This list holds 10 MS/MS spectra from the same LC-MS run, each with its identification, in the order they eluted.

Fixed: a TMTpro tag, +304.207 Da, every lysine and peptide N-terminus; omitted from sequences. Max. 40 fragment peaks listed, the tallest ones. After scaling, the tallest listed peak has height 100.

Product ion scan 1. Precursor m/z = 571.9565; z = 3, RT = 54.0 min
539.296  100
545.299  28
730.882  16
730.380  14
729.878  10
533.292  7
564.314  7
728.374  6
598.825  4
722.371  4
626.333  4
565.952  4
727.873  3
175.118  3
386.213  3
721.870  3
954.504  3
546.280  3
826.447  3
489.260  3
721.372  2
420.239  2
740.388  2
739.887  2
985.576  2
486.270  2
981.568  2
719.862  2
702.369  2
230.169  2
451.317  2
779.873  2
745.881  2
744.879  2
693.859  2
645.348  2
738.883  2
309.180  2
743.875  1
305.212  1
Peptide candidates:
1. DS[Phospho]GVGASLTRPNR	confident, 99%
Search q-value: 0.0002; Neutral mass: 1712.848 Da
Labelled peaks:
* 175.118 = y1+
* 386.213 = y3+
* 486.270 = y9++
* 564.314 = y11++
* 420.239 = b1+
* 626.333 = y5-NH3+
* 826.447 = y7-NH3+
* 954.504 = y9-NH3+
* 598.825 = y12-H3PO4++
* 489.260 = b2-H3PO4+
* 546.280 = b3-H3PO4+
* 645.348 = b4-H3PO4+
* 702.369 = b5-H3PO4+
* 539.296 = p-H3PO4+++
* 565.952 = p-H2O+++
* 305.212 = whole tag

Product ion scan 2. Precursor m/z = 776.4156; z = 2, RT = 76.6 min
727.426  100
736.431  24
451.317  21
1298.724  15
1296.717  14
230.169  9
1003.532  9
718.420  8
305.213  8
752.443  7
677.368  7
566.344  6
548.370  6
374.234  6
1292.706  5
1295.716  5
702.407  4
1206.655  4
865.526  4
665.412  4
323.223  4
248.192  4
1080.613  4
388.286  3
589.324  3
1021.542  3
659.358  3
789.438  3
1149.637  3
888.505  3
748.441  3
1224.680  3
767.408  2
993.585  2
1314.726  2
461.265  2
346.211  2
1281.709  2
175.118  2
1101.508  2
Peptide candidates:
1. S[Phospho]SGALSVDK	confident, 98%
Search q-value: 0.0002; Neutral mass: 1550.817 Da
Labelled peaks:
* 451.317 = y1+
* 566.344 = y2+
* 665.412 = y3+
* 752.443 = y4+
* 865.526 = y5+
* 993.585 = y7+
* 1080.613 = y8+
* 1101.508 = b8+
* 461.265 = b2-H3PO4+
* 589.324 = b4-H3PO4+
* 702.407 = b5-H3PO4+
* 789.438 = b6-H3PO4+
* 888.505 = b7-H3PO4+
* 1003.532 = b8-H3PO4+
* 727.426 = p-H3PO4++
* 767.408 = p-H2O++
* 305.213 = whole tag

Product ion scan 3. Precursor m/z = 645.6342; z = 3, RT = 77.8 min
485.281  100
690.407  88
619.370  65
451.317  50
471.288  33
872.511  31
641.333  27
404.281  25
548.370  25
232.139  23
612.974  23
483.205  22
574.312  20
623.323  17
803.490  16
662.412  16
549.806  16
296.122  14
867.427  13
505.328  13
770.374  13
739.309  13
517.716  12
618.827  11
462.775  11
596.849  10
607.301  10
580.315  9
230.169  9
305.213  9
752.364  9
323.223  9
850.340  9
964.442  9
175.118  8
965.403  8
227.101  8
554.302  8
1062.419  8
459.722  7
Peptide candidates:
1. VTNAIS[Phospho]PESS[Phospho]PGVGR	confident, 98%
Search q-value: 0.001; Neutral mass: 1933.881 Da
Labelled peaks:
* 175.118 = y1+
* 232.139 = y2+
* 485.281 = y5+
* 739.309 = y7+
* 965.403 = y9+
* 483.205 = y9++
* 404.281 = b1+
* 505.328 = b2+
* 619.370 = b3+
* 690.407 = b4+
* 803.490 = b5+
* 554.302 = y6-H3PO4+
* 641.333 = y7-H3PO4+
* 770.374 = y8-H3PO4+
* 850.340 = y8-H2O+
* 867.427 = y9-H3PO4+
* 517.716 = y10-H3PO4++
* 872.511 = b6-H3PO4+
* 662.412 = a4+
* 612.974 = p-H3PO4+++
* 227.101 = internal PE
* 305.213 = whole tag

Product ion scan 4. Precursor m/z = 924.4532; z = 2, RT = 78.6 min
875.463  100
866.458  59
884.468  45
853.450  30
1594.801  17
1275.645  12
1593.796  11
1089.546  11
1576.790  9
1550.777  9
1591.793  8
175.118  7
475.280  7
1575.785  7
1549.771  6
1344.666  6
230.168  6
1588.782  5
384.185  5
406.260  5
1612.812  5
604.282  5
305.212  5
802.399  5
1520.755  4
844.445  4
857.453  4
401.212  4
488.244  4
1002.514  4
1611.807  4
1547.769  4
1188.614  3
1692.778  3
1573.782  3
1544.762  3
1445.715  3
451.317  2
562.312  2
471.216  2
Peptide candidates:
1. TS[Phospho]SVSSISQVSPER	probable, 95%
Neutral mass: 1846.892 Da
Labelled peaks:
* 175.118 = y1+
* 401.212 = y3+
* 488.244 = y4+
* 802.399 = y7+
* 1002.514 = y9+
* 1089.546 = y10+
* 1188.614 = y11+
* 1275.645 = y12+
* 406.260 = b1+
* 384.185 = y3-NH3+
* 471.216 = y4-NH3+
* 1344.666 = y13-H3PO4+
* 475.280 = b2-H3PO4+
* 562.312 = b3-H3PO4+
* 875.463 = p-H3PO4++
* 305.212 = whole tag

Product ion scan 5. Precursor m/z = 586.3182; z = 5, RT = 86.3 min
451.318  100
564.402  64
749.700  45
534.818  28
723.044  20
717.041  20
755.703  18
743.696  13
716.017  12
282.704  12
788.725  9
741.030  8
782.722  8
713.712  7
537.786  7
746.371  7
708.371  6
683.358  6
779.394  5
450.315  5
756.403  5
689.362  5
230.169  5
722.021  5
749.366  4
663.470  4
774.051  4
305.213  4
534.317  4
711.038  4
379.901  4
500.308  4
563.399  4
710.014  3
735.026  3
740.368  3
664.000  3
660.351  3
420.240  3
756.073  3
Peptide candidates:
1. DKFS[Phospho]PTQDRPESSTVLK	probable, 90%
Neutral mass: 2926.555 Da
Labelled peaks:
* 451.318 = y1+
* 564.402 = y2+
* 282.704 = y2++
* 663.470 = y3+
* 534.317 = y7++
* 420.240 = b1+
* 500.308 = b3++
* 664.000 = b11+++
* 722.021 = b13+++
* 755.703 = b14+++
* 788.725 = b15+++
* 534.818 = b4-H3PO4++
* 305.213 = whole tag

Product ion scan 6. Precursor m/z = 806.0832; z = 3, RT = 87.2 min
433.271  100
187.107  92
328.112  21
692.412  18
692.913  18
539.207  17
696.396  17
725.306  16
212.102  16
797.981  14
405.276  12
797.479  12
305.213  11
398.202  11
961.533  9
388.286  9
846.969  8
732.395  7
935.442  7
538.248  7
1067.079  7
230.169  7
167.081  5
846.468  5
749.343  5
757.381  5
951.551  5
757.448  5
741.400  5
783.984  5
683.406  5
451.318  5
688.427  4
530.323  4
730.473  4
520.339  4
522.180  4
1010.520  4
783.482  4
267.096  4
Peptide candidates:
1. QPPS[Phospho]PASKPLPDDPNPA	probable, 85%
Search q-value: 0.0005; Neutral mass: 2415.228 Da
Labelled peaks:
* 187.107 = y2+
* 398.202 = y4+
* 725.306 = y7+
* 935.442 = y9+
* 433.271 = b1+
* 530.323 = b2+
* 741.400 = b8++
* 846.468 = b10++
* 696.396 = b4-H3PO4+
* 692.412 = b8-H3PO4++
* 732.395 = b8-H2O++
* 797.479 = b10-H3PO4++
* 405.276 = a1+
* 212.102 = internal PN
* 328.112 = internal PDD
* 520.339 = internal SK
* 538.248 = internal PLPDD
* 539.207 = internal PDDPN
* 688.427 = internal PASK
* 730.473 = internal SKPL
* 305.213 = whole tag
* 692.913 = b8-H3PO4++ isotope
* 797.981 = b10-H3PO4++ isotope
* 846.969 = b10++ isotope

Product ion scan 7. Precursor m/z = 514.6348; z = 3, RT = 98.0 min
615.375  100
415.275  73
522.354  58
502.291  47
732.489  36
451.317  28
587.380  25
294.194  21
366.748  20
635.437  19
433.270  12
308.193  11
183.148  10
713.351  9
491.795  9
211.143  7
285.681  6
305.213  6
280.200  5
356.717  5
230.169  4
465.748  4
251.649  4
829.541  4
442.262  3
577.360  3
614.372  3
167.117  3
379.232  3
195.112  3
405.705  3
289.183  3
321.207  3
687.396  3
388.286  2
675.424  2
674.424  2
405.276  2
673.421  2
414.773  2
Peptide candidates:
1. QS[Phospho]LPPLAK	confident, 99%
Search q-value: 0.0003; Neutral mass: 1540.883 Da
Labelled peaks:
* 451.317 = y1+
* 522.354 = y2+
* 635.437 = y3+
* 732.489 = y4+
* 366.748 = y4++
* 829.541 = y5+
* 415.275 = y5++
* 433.270 = b1+
* 713.351 = b3+
* 502.291 = b2-H3PO4+
* 615.375 = b3-H3PO4+
* 405.276 = a1+
* 167.117 = internal PP-CO
* 183.148 = internal LP-CO
* 195.112 = internal PP
* 211.143 = internal LP
* 308.193 = internal LPP
* 379.232 = internal PPLA
* 305.213 = whole tag

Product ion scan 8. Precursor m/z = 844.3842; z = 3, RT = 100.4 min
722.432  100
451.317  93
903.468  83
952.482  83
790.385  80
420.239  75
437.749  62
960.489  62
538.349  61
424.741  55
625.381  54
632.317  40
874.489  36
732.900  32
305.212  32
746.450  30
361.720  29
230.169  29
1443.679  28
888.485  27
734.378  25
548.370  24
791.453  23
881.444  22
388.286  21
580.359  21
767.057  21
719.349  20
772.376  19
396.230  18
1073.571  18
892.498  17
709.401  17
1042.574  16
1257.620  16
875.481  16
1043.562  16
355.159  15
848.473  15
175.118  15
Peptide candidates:
1. DPDSALGIS[Phospho]DGETS[Phospho]PSSK	probable, 95%
Neutral mass: 2530.131 Da
Labelled peaks:
* 451.317 = y1+
* 538.349 = y2+
* 625.381 = y3+
* 722.432 = y4+
* 361.720 = y4++
* 420.239 = b1+
* 632.317 = b3+
* 719.349 = b4+
* 790.385 = b5+
* 903.468 = b6+
* 960.489 = b7+
* 1073.571 = b8+
* 791.453 = y5-H3PO4+
* 396.230 = y5-H3PO4++
* 892.498 = y6-H3PO4+
* 772.376 = b5-H2O+
* 1257.620 = b10-H3PO4+
* 1443.679 = b12-H3PO4+
* 305.212 = whole tag

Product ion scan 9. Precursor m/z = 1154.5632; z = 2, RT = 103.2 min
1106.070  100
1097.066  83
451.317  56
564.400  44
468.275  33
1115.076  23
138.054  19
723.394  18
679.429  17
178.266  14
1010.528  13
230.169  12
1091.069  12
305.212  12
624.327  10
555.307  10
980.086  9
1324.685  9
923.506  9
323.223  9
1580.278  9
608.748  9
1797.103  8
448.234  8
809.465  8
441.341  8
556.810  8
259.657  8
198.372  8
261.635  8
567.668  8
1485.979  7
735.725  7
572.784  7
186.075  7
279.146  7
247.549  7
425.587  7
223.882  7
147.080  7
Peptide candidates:
1. YSS[Phospho]VYGASVSDEDLK	probable, 90%
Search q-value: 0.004; Neutral mass: 2307.112 Da
Labelled peaks:
* 451.317 = y1+
* 564.400 = y2+
* 679.429 = y3+
* 923.506 = y5+
* 1010.528 = y6+
* 1324.685 = y10+
* 468.275 = b1+
* 555.307 = b2+
* 624.327 = b3-H3PO4+
* 723.394 = b4-H3PO4+
* 305.212 = whole tag

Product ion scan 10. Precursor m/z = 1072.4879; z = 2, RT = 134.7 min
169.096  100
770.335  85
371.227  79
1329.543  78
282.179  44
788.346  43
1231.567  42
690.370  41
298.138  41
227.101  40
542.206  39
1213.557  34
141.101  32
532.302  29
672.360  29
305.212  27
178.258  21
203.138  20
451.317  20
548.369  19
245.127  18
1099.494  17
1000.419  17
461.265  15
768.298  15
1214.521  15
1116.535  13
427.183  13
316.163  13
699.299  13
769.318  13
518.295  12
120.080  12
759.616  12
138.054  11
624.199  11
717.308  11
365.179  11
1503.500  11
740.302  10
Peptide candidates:
1. SS[Phospho]ASAPDVDDPEAFPALA	probable, 90%
2. S[Phospho]SASAPDVDDPEAFPALA	unlikely, 10%
The peaks do not settle the modification site.
Neutral mass: 2142.961 Da
Labelled peaks (first sequence):
* 203.138 = y2+
* 371.227 = y4+
* 518.295 = y5+
* 717.308 = b4+
* 788.346 = b5+
* 1000.419 = b7+
* 1099.494 = b8+
* 1214.521 = b9+
* 1329.543 = b10+
* 461.265 = b2-H3PO4+
* 532.302 = b3-H3PO4+
* 699.299 = b4-H2O+
* 690.370 = b5-H3PO4+
* 770.335 = b5-H2O+
* 1116.535 = b9-H3PO4+
* 1231.567 = b10-H3PO4+
* 141.101 = internal AP-CO
* 169.096 = internal AP
* 227.101 = internal PE
* 245.127 = internal FP
* 282.179 = internal PAL
* 298.138 = internal PEA
* 316.163 = internal AFP
* 427.183 = internal PDVD
* 542.206 = internal PDVDD
* 120.080 = Imm-F
* 305.212 = whole tag

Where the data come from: Sample conditions: fraction: 5. Protein digestion was performed with trypsin. Acquired with HCD fragmentation.